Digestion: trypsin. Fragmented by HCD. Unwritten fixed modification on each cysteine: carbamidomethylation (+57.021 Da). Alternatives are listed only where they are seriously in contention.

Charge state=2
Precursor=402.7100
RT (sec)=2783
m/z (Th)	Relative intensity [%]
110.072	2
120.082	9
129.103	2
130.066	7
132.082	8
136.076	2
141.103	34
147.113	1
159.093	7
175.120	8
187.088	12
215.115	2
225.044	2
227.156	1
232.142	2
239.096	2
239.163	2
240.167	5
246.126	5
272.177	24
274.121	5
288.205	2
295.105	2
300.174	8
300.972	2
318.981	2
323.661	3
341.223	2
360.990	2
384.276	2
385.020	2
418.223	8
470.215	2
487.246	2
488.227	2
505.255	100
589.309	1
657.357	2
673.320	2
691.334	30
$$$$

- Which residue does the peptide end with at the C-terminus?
  R (arginine).

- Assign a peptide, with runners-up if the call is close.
  LWSWGR (prob. 90%)

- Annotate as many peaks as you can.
  159.093 -> immonium W, 175.120 -> y1, 215.115 -> y2-NH3, 232.142 -> y2, 246.126 -> internal-WS-CO, 272.177 -> a2, 274.121 -> internal-WS, 300.174 -> b2, 418.223 -> y3, 487.246 -> y4-H2O, 488.227 -> y4-NH3, 505.255 -> y4, 673.320 -> y5-H2O, 691.334 -> y5

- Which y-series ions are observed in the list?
  y1, y2, y3, y4 and y5.